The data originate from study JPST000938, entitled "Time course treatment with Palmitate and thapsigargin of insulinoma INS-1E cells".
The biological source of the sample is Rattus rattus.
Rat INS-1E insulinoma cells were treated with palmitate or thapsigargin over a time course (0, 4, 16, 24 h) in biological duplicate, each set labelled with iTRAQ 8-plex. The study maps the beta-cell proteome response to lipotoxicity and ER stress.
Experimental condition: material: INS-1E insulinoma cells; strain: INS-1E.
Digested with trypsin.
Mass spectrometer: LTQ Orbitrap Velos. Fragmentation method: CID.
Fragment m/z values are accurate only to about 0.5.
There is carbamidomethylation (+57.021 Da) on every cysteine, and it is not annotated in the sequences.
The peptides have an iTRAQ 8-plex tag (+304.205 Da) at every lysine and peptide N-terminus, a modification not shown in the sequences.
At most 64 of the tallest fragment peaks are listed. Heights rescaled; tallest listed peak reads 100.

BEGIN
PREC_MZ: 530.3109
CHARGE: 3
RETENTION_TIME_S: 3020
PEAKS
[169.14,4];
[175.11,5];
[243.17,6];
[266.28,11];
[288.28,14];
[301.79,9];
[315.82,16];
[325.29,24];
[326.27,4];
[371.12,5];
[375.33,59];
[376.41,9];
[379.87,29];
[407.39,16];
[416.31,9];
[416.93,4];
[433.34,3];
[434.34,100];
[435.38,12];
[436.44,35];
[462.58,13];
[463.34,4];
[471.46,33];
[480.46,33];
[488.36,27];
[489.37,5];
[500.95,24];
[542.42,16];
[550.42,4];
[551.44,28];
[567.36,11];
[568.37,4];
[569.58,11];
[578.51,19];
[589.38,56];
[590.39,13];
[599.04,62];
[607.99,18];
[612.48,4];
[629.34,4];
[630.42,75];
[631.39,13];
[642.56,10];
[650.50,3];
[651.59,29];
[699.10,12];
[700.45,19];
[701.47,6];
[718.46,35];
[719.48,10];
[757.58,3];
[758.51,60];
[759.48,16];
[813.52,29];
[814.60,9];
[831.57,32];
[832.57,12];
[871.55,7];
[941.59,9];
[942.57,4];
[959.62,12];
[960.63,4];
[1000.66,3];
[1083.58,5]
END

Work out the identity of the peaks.
175.11 = y1+, 288.28 = y2+, 375.33 = y3+, 488.36 = y4+, 589.38 = y5+, 718.46 = y6+, 831.57 = y7+, 416.31 = y7++, 959.62 = y8+, 480.46 = y8++, 578.51 = y10++, 434.34 = b1+, 630.42 = b3+, 758.51 = b4+, 871.55 = b5+, 436.44 = b5++, 1000.66 = b6+, 500.95 = b6++, 551.44 = b7++, 607.99 = b8++, 651.59 = b9++, 700.45 = y6-H2O+, 813.52 = y7-H2O+, 407.39 = y7-H2O++, 941.59 = y8-H2O+, 569.58 = y10-H2O++, 612.48 = b3-H2O+, 1083.58 = b7-H2O+, 542.42 = b7-H2O++, 599.04 = b8-H2O++, 642.56 = b9-H2O++, 699.10 = b10-H2O++, 376.41 = y3+ iso1, 435.38 = b1+ iso1, 489.37 = y4+ iso1, 590.39 = y5+ iso1, 631.39 = b3+ iso1, 719.48 = y6+ iso1, 759.48 = b4+ iso1, 814.60 = y7-H2O+ iso1, 832.57 = y7+ iso1, 960.63 = y8+ iso1

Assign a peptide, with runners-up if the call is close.
  EPVQLETLSIR | 0.99

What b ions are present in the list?
b1, b3, b4, b5, b6, b7, b8 and b9.

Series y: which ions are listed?
y1, y2, y3, y4, y5, y6, y7, y8 and y10.

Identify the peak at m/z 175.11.
The peak at m/z 175.11 is assigned to y1+, which represents the last residue (R), charge 1+.